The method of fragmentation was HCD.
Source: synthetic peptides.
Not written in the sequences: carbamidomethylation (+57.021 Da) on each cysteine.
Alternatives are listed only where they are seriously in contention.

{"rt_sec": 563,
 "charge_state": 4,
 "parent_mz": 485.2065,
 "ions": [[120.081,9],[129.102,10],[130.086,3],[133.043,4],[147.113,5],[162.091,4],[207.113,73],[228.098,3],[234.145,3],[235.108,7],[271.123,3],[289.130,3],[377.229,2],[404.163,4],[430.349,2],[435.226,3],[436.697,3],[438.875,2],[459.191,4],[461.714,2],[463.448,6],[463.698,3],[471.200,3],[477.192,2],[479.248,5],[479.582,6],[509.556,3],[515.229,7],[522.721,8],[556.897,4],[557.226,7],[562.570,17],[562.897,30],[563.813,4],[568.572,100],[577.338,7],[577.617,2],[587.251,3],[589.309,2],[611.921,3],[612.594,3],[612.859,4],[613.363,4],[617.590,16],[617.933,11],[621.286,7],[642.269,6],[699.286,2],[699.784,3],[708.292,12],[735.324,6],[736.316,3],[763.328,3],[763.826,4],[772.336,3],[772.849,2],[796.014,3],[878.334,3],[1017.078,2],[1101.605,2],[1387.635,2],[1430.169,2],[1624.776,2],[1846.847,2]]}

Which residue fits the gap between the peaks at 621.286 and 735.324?
Measured gap 114.038 versus residue mass 114.043: a match to asparagine (N).

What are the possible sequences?
SFCKDQQGDHNGENSSK
Est. probability: 0.99

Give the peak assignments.
| m/z | ion |
|---|---|
| 120.081 | immonium F |
| 129.102 | y1-H2O |
| 130.086 | y1-NH3 |
| 133.043 | immonium C(cam) |
| 147.113 | y1 |
| 207.113 | a2 |
| 234.145 | y2 |
| 235.108 | b2 |
| 404.163 | int CKD |
| 436.697 | y8^2+ |
| 463.448 | y16^4+ |
| 463.698 | y16^4+ iso1 |
| 515.229 | y14^3+ |
| 522.721 | y10^2+ |
| 568.572 | y15^3+ |
| 617.590 | y16^3+ |
| 621.286 | y6 |
| 642.269 | y12-NH3^2+ |
| 699.286 | y13-H2O^2+ |
| 699.784 | y13-NH3^2+ |
| 708.292 | y13^2+ |
| 735.324 | y7 |
| 763.328 | y14-H2O^2+ |
| 763.826 | y14-NH3^2+ |
| 772.336 | y14^2+ |